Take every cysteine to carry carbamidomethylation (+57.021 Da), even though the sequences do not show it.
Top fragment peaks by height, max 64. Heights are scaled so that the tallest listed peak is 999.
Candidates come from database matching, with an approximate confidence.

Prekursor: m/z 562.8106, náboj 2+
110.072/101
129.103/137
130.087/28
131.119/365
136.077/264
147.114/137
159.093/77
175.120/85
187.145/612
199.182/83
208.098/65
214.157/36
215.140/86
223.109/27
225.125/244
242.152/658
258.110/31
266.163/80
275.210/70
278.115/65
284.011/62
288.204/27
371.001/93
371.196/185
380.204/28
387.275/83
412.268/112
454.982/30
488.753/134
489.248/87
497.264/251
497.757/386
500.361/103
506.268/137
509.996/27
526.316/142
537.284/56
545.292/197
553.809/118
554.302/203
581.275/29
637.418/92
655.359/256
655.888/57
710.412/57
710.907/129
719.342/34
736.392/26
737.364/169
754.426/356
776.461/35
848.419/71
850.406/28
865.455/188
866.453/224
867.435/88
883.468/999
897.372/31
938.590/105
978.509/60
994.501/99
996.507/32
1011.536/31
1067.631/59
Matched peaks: 147.114 [y1 +K], 275.210 [y2 +K], 412.268 [y3 +H], 526.316 [y4 +N], 655.359 [y5 +E], 754.426 [y6 +V], 883.468 [y7 +E], 1011.536 [y8 +Q], 506.268 [y8^2+], 242.152 [b2 +LQ], 371.196 [b3 +E], 850.406 [b7], 978.509 [b8 +K], 129.103 [y1-H2O], 130.087 [y1-NH3], 865.455 [y7-H2O], 994.501 [y8-NH3], 497.264 [y8-H2O^2+], 497.757 [y8-NH3^2+], 225.125 [b2-NH3], 214.157 [a2], 553.809 [prec-H2O^2+], 554.302 [prec-NH3^2+], 258.110 [internal QE], 266.163 [internal HK], 380.204 [internal NHK], 110.072 [H immonium]
Sequence: LQEVENHKK (near certain, 99%)
Chemical formula: C48H81N15O16; Precursor error: +7.2 ppm; Cleavages seen: 8 of 8; Protein: Vesicle transport protein SEC20 (BNIP1, Q12981); Location: 78-86; Taxon: Homo sapiens; Observed mass: 1123.607 Da; Residues whose order the peaks leave open: none

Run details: Sample organism: Homo sapiens. Fragmentation used: HCD.